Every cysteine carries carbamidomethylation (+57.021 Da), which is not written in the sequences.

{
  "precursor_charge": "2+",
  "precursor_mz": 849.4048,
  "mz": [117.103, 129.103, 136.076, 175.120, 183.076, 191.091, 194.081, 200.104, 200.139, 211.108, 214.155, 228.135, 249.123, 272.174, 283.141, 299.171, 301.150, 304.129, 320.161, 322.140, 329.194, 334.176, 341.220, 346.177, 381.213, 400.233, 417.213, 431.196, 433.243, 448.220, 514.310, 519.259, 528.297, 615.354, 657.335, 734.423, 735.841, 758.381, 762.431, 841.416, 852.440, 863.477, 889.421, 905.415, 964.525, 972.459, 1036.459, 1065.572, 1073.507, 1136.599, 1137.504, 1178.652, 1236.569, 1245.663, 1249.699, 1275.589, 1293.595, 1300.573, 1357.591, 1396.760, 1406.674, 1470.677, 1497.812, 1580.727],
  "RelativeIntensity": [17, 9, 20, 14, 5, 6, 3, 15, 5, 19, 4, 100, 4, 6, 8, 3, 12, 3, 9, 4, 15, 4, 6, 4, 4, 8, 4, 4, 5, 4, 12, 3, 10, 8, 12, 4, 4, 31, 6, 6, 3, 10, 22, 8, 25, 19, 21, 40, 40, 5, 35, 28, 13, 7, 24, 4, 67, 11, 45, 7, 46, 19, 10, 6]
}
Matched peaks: 136.076 is imm Y | 175.120 is y1 | 200.104 is internal-QA | 200.139 is a2 | 211.108 is b2-NH3 | 228.135 is b2 | 272.174 is y2 | 299.171 is internal-QIG | 304.129 is internal-GYT-H2O | 322.140 is internal-GYT | 329.194 is y3 | 334.176 is internal-IGY | 341.220 is b3 | 381.213 is b4-NH3 | 400.233 is y4 | 528.297 is y5 | 657.335 is y6 | 735.841 is y13 2+ | 758.381 is y7 | 889.421 is y8 | 972.459 is y9-CH4SO | 1036.459 is y9 | 1073.507 is y10-CH4SO | 1137.504 is y10 | 1236.569 is y11-CH4SO | 1293.595 is y12-CH4SO | 1300.573 is y11 | 1357.591 is y12 | 1406.674 is y13-CH4SO | 1470.677 is y13 | 1580.727 is y14-H2O
Candidates, best first: {"VQIGYTM(ox)MTEQAGPR": 0.80, "VQIGYTMM(ox)TEQAGPR": 0.20}
Protein's organism: Streptomyces rimosus | Observed mass: 1696.795 Da

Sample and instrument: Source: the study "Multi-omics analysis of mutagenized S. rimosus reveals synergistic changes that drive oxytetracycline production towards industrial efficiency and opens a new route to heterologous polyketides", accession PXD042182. The analysed material came from Streptomyces rimosus subsp. rimosus. Sample details: material: cells. The sample was digested using trypsin. Source instrument: Q Exactive HF. These are deconvoluted peaks, so an ion of higher charge, the precursor included, can appear at its 1+ m/z.